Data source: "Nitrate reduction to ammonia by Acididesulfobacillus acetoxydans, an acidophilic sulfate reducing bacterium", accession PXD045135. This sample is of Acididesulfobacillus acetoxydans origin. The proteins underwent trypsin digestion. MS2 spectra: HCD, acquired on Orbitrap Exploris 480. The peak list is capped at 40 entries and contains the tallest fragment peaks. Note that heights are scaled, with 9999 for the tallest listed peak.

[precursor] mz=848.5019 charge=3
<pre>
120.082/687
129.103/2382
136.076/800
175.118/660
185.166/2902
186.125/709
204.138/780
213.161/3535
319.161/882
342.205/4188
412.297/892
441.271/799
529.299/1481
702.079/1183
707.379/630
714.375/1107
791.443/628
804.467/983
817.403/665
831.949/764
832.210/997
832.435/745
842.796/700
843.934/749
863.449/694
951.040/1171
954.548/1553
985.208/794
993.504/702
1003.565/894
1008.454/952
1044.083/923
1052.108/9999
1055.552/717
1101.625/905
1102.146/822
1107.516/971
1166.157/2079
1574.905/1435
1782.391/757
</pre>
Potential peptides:
#1 IVEVPVGEALIGRVVNALGQPIDGK (probable, 90%)
PTMs: none; Calculated monoisotopic mass: 2542.4483 Da; Mass error: +14.0 ppm; Share of listed intensity explained: 59%; Cleavages seen: 8 of 24; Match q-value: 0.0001; Taxon: Acididesulfobacillus acetoxydans; Precursor neutral mass: 2542.484 Da; Order not shown by the fragments: I1-V2, V6-L18, G19-Q20, P21-I22, G24-K25
What each peak is: y(2)+ 204.138 | y(3)+ 319.161 | y(5)+ 529.299 | y(7)+ 714.375 | y(20)++ 1003.565 | y(21)++ 1052.108 | y(22)++ 1101.625 | y(23)++ 1166.157 | b(2)+ 213.161 | b(3)+ 342.205 | b(4)+ 441.271 | y(1)-H2O+ 129.103 | y(2)-H2O+ 186.125 | a(2)+ 185.166